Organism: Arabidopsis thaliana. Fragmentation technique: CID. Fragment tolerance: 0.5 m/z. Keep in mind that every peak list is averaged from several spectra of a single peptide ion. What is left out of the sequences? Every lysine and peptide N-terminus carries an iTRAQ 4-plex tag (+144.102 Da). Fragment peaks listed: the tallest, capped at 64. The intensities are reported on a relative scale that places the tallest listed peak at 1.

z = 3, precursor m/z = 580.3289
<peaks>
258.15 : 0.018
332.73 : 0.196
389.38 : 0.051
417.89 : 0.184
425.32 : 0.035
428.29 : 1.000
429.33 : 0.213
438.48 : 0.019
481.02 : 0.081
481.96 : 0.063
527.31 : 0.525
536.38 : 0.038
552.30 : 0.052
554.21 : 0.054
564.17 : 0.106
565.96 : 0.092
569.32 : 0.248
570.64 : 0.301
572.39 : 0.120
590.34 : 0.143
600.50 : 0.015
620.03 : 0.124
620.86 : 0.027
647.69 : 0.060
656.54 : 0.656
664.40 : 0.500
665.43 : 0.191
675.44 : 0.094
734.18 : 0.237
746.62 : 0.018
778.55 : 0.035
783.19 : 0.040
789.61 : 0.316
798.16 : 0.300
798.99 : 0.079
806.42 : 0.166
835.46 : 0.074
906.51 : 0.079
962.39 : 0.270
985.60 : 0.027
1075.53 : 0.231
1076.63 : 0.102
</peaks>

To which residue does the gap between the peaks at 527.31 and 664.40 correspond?
That is a gap of 137.09, so it matches histidine (H) (residue mass 137.06).

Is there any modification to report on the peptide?
No modification to report.

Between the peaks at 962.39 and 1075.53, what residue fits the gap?
Gap 113.14: leucine or isoleucine (L/I), residue mass 113.08.

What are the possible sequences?
1. QEGLSFVGLHVPVGR, probability 0.99

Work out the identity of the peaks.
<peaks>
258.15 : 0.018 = ?
332.73 : 0.196 = y6^2
389.38 : 0.051 = y7^2
417.89 : 0.184 = y8^2
425.32 : 0.035 = ?
428.29 : 1.000 = y4
429.33 : 0.213 = y4 M+1
438.48 : 0.019 = ?
481.02 : 0.081 = ?
481.96 : 0.063 = ?
527.31 : 0.525 = y5
536.38 : 0.038 = ?
552.30 : 0.052 = ?
554.21 : 0.054 = b4-18
564.17 : 0.106 = ?
565.96 : 0.092 = ?
569.32 : 0.248 = ?
570.64 : 0.301 = ?
572.39 : 0.120 = b4
590.34 : 0.143 = ?
600.50 : 0.015 = ?
620.03 : 0.124 = ?
620.86 : 0.027 = ?
647.69 : 0.060 = ?
656.54 : 0.656 = b11^2
664.40 : 0.500 = y6
665.43 : 0.191 = y6 M+1
675.44 : 0.094 = ?
734.18 : 0.237 = y14^2
746.62 : 0.018 = ?
778.55 : 0.035 = ?
783.19 : 0.040 = b14^2
789.61 : 0.316 = ?
798.16 : 0.300 = ?
798.99 : 0.079 = ?
806.42 : 0.166 = b6
835.46 : 0.074 = ?
906.51 : 0.079 = ?
962.39 : 0.270 = b8
985.60 : 0.027 = ?
1075.53 : 0.231 = b9
1076.63 : 0.102 = b9 M+1
</peaks>

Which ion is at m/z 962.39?
Ion: b8. m/z: 962.39. Corresponds to the first 8 residues (QEGLSFVG), charge 1+.

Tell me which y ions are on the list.
y4, y5, y6, y7, y8 and y14.

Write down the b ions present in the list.
b4, b6, b8, b9, b11 and b14.

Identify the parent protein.
Ferredoxin--nitrite reductase, chloroplastic (NIR1, Q39161), residues 384 to 398.